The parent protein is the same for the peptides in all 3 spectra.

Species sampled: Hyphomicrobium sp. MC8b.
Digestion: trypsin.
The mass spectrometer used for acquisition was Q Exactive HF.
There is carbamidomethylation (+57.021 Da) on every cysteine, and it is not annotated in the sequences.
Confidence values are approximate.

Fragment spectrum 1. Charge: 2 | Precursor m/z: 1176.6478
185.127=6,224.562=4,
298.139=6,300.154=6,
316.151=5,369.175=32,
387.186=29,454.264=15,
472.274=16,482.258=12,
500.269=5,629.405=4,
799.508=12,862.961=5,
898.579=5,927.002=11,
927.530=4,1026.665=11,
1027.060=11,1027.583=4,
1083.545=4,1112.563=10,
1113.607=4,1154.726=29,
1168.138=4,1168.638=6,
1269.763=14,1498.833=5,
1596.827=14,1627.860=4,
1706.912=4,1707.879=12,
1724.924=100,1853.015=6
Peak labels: y5 629.41, y7 +GI 799.51, y8 +V 898.58, y9 +K 1026.67, y10 +Q 1154.73, y11 +D 1269.76, y13 +ND 1498.83, y14 +E 1627.86, y15 +P 1724.92, y15++ 862.96, y16 +K 1853.02, y16++ 927.00, y18++ +SL 1027.06, b2 +AL 185.13, b3 +D 300.15, b4 +S 387.19, b5 +L 500.27, b10 1083.55, y15-H2O 1706.91, y15-NH3 1707.88, b4-H2O 369.18, b5-H2O 482.26, a5 472.27, p-NH3++ 1168.14, internal LDS-H2O 298.14, internal LDS 316.15, p-NH3++ isotope 1168.64
Peptide: ALDSLKPENDDQKVGINIVRK (prob. 0.98)

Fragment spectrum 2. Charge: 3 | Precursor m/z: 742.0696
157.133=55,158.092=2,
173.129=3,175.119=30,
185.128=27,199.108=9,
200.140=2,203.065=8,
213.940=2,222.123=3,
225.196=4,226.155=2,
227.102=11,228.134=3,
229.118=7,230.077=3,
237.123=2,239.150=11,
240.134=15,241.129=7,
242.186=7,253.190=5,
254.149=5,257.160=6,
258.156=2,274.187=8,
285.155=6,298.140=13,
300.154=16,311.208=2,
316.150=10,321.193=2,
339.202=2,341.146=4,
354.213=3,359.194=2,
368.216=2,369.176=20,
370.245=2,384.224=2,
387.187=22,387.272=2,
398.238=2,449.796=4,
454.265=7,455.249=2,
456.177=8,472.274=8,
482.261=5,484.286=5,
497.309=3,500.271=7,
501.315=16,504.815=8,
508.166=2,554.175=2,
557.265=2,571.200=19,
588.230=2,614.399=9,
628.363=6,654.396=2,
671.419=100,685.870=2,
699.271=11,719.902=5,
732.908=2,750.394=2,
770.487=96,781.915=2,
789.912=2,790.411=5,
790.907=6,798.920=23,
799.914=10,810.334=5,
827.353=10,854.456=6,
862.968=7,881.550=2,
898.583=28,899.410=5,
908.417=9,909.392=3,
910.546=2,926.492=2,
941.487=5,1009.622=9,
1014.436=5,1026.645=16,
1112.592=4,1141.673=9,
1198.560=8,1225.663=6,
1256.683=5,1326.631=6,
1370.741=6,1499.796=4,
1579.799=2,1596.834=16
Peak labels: y1 +R 175.12, y2 +V 274.19, y3 +I 387.27, y4 +N 501.32, y5 +I 614.40, y6 +G 671.42, y7 +V 770.49, y8 +K 898.58, y8++ 449.80, y9 +Q 1026.65, y10 +D 1141.67, y11 +D 1256.68, y12 +N 1370.74, y12++ 685.87, y13 +E 1499.80, y13++ 750.39, y14 +P 1596.83, y14++ 798.92, y15++ +K 862.97, b2 +AL 185.13, b3 +D 300.15, b4 +S 387.19, b5 +L 500.27, b6 +K 628.36, b8 +PE 854.46, b11 +NDD 1198.56, b12 +Q 1326.63, y1-NH3 158.09, y2-NH3 257.16, y3-NH3 370.25, y4-NH3 484.29, y6-NH3 654.40, y8-NH3 881.55, y9-NH3 1009.62, y14-NH3 1579.80, y14-H2O++ 789.91, y14-NH3++ 790.41, b4-H2O 369.18, b5-H2O 482.26, a2 157.13, a4 359.19, a5 472.27, internal PE-CO 199.11, internal IN-CO 200.14, internal DS 203.07, internal KP 226.16, internal PE 227.10, internal IN 228.13, internal LD 229.12, internal ND 230.08, internal LK 242.19, internal GIN 285.16, internal LDS-H2O 298.14, internal LDS 316.15, internal PEN 341.15, internal VGIN 384.22, internal GINI 398.24, internal PENDD 571.20, y14-NH3++ isotope 790.91
Peptide: ALDSLKPENDDQKVGINIVR (prob. 0.95); SLDALKPENDDQKVGINIVR (prob. 0.05)

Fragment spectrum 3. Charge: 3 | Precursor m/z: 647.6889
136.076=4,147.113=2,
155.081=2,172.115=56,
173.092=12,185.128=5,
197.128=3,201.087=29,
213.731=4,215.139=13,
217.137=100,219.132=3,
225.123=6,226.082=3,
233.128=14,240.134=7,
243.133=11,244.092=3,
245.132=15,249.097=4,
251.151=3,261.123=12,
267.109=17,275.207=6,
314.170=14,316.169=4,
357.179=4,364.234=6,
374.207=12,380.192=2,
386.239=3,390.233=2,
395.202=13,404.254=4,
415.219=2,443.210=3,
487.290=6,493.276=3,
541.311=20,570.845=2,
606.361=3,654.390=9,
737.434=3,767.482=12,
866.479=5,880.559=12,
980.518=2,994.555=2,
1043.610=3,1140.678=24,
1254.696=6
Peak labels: y1 +K 147.11, y2 +K 275.21, y3 +E 404.25, y4 +H 541.31, y5 +I 654.39, y6 +L 767.48, y7 +I 880.56, y8 +Y 1043.61, y9 +P 1140.68, y9++ 570.85, y10 +N 1254.70, b2 +MI 245.13, b3 +A 316.17, y3-H2O 386.24, a2 217.14, internal AE-CO 173.09, internal IA 185.13, internal AE 201.09, internal EL-CO 215.14, internal EL-H2O 225.12, internal EN-H2O 226.08, internal PY-CO 233.13, internal EL 243.13, internal EN 244.09, internal HE-H2O 249.10, internal IH 251.15, internal PY 261.12, internal HE 267.11, internal IAE 314.17, internal LEN 357.18, internal LIH 364.23, internal PYI 374.21, internal IHE 380.19, internal HEK 395.20, internal AELE 443.21, internal PYIL 487.29, internal LIHE 493.28, internal PYILIH 737.43, imm(Y) 136.08
Peptide: MIAELENPYILIHEKK (prob. 0.99)

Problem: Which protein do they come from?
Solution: Chaperonin GroEL (groEL, A0A1I7MYD5, Hyphomicrobium facile).

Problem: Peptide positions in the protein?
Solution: MIAELENPYILIHEKK (210-225), ALDSLKPENDDQKVGINIVR (424-443), ALDSLKPENDDQKVGINIVRK (424-444).

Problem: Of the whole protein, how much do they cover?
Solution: 37 of 548 residues (7%).